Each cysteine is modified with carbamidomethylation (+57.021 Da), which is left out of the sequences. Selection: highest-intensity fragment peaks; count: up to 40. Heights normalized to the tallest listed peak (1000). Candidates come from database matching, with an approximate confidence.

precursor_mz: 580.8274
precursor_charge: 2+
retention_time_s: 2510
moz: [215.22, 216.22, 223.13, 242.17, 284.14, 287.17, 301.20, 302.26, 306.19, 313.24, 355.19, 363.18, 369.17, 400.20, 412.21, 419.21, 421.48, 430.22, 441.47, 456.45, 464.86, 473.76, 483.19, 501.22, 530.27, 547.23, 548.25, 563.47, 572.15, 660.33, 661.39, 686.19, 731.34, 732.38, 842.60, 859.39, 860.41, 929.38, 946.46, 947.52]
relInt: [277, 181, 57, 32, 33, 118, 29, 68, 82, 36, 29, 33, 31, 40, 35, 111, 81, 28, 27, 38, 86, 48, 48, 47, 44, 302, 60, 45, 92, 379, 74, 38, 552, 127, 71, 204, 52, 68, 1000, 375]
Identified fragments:
* 946.46 = y8
* 731.34 = y6
* 660.33 = y5
* 947.52 = y8+i
* 547.23 = y4
* 215.22 = b2
* 859.39 = y7
* 732.38 = y6+i
* 419.21 = y3
* 464.86 = y8-H2O²⁺
* 306.19 = y2
* 661.39 = y5+i
* 929.38 = y8-NH3
* 302.26 = b3
* 548.25 = y4+i
* 860.41 = y7+i
* 483.19 = b5-H2O
* 473.76 = y8²⁺
* 501.22 = b5
* 412.21 = b4-H2O
* 284.14 = b3-H2O
* 430.22 = b4
Putative peptide: TLSQAIQLMR
Posterior probability: 0.99
Elemental formula: C49H89N15O15S
Precursor error: +1.7 ppm
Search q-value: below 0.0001
Residues whose order the peaks leave open: T1-L2, M9-R10

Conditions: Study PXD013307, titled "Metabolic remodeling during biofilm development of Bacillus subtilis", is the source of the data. Origin (species): Bacillus subtilis subsp. subtilis NCIB 3610 = ATCC 6051 = DSM 10. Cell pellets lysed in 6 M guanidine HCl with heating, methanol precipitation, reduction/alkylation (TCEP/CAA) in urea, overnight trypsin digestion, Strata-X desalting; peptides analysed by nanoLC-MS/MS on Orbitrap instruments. Sample conditions: strain: NCIB 3610; material: pellicle biofilm cells; time: 28 h. Cleavage enzyme: trypsin. MS2 fragmentation method: HCD. Expect fragment mass errors of up to 0.5 m/z.